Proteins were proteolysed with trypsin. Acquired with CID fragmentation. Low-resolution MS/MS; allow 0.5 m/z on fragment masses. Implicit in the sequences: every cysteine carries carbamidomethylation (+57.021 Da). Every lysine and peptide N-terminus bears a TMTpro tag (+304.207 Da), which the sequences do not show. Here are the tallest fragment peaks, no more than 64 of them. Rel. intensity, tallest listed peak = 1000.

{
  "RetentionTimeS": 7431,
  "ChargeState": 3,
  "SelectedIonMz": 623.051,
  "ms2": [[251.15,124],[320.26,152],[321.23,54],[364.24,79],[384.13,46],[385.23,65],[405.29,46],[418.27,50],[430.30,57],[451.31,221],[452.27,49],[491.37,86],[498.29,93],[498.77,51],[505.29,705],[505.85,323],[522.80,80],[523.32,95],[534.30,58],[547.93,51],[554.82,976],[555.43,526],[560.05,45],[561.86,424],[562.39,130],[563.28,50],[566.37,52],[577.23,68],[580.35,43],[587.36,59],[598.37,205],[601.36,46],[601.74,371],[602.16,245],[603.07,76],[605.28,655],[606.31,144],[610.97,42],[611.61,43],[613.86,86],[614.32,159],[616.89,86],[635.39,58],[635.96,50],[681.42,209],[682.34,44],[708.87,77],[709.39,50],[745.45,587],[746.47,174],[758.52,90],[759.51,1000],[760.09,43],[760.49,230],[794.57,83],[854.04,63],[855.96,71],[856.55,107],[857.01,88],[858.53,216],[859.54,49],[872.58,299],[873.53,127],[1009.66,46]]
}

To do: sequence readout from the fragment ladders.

For the precursor at m/z 623.051 in charge state 3+, the neutral mass is 1866.131 Da.

With water plus a proton (19.018) as the starting point, the y ladder from the C-terminus reads:
y1 451.31: +432.29 = K(+304.21)
y2 598.37: +147.06 = a mass that would fit F, or M(+15.99)
y3 745.45: +147.08 = F
y4 858.53: +113.08 = L/I
MH+ exceeds the last y ion by 1008.61, corresponding to a gap, left open

From the N-terminus, the b series, with one proton (1.007) as its origin:
b1 418.27: +417.26 = L/I with the terminal +304.21
b(n) 759.51: +341.24 = a gap, left open
b(n) 872.58: +113.07 = L/I
b(n) 1009.66: +137.08 = H

Partial sequence: L(341.24 Da)LHLF(147.06 Da)K. I and L are not distinguished.

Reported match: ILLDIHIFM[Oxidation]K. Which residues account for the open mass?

- LLD: calculated 341.195, observed 341.24
- M[Oxidation]: calculated 147.035, observed 147.06
Whole peptide: calculated 1866.130 Da, measured 1866.131.

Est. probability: 0.99
What each peak is: b1+ 418.27, y1+ 451.31, y1+ M+1 452.27, y5++ 498.29, b6++ 505.29, y6++ 554.82, b7++ 561.86, y2-H2O+ 580.35, y2+ 598.37, b8++ 635.39, b9++ 708.87, y3+ 745.45, y3+ M+1 746.47, b4+ 759.51, y4+ 858.53, y4+ M+1 859.54, b5+ 872.58, b5+ M+1 873.53, b6+ 1009.66